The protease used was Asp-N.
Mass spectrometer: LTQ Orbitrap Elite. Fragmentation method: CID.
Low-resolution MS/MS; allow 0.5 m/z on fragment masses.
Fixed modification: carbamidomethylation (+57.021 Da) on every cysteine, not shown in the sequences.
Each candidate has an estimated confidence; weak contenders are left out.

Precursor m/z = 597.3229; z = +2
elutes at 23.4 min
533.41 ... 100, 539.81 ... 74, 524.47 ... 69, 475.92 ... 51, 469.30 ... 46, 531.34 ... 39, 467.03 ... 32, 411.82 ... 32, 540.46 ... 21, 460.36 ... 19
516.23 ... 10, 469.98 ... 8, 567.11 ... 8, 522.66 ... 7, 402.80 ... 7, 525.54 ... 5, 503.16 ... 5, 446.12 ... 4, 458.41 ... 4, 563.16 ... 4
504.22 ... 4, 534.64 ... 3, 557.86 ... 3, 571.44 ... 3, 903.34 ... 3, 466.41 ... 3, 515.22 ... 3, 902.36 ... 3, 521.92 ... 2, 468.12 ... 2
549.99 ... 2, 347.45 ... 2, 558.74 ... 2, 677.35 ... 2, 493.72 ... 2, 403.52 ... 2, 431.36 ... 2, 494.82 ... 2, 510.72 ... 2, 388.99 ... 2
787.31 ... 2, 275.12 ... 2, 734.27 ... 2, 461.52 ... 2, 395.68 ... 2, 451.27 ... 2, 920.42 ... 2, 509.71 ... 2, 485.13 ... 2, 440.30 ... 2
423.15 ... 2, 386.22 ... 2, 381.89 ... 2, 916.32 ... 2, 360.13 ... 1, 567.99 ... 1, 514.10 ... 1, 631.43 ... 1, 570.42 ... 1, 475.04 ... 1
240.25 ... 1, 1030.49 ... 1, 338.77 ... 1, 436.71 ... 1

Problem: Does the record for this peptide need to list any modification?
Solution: Nope.

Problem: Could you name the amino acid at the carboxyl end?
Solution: Lysine, K.

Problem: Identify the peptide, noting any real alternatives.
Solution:
* DAGYRRAEKK, 99%

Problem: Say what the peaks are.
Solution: 460.36 b8++, 475.92 y7++, 524.47 b9++, 539.81 y9++, 563.16 b5, 902.36 b8-NH3

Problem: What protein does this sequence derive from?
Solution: Small ribosomal subunit protein eS10A (rps1001, O14112), residues 114 to 123 (shared; other genes: 1).

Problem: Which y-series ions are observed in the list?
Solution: y7 and y9.

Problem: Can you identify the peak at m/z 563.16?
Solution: m/z 563.16 is labelled b5, which refers to the first 5 residues (DAGYR), charge 1+.